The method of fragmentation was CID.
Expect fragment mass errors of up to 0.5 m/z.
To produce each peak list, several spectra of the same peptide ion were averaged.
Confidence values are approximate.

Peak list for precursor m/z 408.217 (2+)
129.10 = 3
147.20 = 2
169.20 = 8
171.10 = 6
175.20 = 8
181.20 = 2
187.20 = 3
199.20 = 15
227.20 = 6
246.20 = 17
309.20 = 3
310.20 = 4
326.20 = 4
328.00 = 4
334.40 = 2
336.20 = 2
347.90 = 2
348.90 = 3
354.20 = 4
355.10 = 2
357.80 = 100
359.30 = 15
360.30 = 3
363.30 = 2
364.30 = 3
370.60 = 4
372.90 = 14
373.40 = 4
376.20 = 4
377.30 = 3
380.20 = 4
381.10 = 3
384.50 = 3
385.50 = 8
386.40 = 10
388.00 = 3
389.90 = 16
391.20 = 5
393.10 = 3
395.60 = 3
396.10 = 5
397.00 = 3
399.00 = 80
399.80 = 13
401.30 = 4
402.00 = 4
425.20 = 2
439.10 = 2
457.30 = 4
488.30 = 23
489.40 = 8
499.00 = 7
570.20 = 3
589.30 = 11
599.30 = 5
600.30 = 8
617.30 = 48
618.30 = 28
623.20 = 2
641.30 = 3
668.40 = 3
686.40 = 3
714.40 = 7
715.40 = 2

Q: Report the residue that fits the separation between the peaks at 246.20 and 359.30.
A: A difference of 113.10 is observed; it matches leucine or isoleucine (L/I), residue mass 113.08.

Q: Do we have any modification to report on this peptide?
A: No, there is none to report.

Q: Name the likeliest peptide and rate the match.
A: TPEEIAR 99%

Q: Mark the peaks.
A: 171.10 (a2); 175.20 (y1); 181.20 (b2-H2O); 199.20 (b2); 246.20 (y2); 310.20 (b3-H2O); 357.80 (y6^2+); 359.30 (y3); 360.30 (y3 isotope); 399.00 (precursor-H2O^2+); 457.30 (b4); 488.30 (y4); 489.40 (y4 isotope); 600.30 (y5-NH3); 617.30 (y5); 641.30 (b6); 714.40 (y6); 715.40 (y6 isotope)